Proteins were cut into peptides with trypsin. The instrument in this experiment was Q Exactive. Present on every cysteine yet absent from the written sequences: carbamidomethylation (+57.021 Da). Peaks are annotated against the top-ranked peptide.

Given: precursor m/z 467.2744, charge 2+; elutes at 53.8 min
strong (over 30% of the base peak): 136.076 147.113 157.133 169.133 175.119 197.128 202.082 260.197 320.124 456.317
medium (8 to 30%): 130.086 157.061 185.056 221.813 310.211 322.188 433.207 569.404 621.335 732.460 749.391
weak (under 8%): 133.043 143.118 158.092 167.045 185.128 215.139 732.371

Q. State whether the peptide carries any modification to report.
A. No modifications to list.

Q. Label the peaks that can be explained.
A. 147.113 y1 | 260.197 y2 | 456.317 y4 | 569.404 y5 | 732.460 y6 | 202.082 b2 | 130.086 y1-NH3 | 185.056 b2-NH3 | 169.133 int. PV-CO | 197.128 int. PV | 310.211 int. LPV | 136.076 Imm-Y

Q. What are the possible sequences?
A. SNYLPVIK
Conf.: 98%

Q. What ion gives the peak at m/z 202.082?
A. The ion observed at m/z 202.082 is b2. It represents the first 2 residues (SN), charge 1+.

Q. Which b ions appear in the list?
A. b2.

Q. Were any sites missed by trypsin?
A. None present.

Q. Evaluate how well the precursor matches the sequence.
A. The calculated m/z is 467.2738, so the error is +1.2 ppm.